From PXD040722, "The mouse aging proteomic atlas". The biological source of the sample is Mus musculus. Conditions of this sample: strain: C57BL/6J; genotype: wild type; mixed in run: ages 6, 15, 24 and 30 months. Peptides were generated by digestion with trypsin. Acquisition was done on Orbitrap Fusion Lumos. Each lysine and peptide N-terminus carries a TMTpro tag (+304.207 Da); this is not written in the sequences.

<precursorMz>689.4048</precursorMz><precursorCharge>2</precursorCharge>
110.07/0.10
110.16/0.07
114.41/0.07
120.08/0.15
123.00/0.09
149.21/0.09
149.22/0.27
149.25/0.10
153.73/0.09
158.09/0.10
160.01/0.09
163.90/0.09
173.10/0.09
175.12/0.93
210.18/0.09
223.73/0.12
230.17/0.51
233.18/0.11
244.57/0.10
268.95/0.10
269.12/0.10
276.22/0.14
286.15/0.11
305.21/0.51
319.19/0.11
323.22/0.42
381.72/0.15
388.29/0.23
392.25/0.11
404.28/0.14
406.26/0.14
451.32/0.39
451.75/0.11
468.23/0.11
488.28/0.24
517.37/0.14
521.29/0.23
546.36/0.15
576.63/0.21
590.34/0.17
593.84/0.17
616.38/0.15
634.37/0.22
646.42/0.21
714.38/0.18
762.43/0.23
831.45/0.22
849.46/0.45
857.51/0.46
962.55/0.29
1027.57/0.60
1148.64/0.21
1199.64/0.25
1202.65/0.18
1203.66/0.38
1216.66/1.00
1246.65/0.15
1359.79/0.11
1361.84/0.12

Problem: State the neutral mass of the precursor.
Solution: Take the m/z, subtract 1.00728, multiply what remains by 2, and you get 1376.795 Da.

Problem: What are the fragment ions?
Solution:
175.12,y1+
616.38,y5+
857.51,y7+
392.25,b1+
521.29,b2+
634.37,b3+
762.43,b4+
849.46,b5+
962.55,b6+
158.09,y1-NH3+
286.15,y2-NH3+
831.45,b5-H2O+
305.21,whole tag

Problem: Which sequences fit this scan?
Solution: SELQSLLQR (secure)

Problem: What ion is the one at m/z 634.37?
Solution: m/z 634.37 is labelled b3+, which refers to the first 3 residues (SEL), charge 1+.

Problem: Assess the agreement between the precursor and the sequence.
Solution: The calculated m/z comes out at 689.4047, for an error of +0.2 ppm.

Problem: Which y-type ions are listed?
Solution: y1, y5 and y7.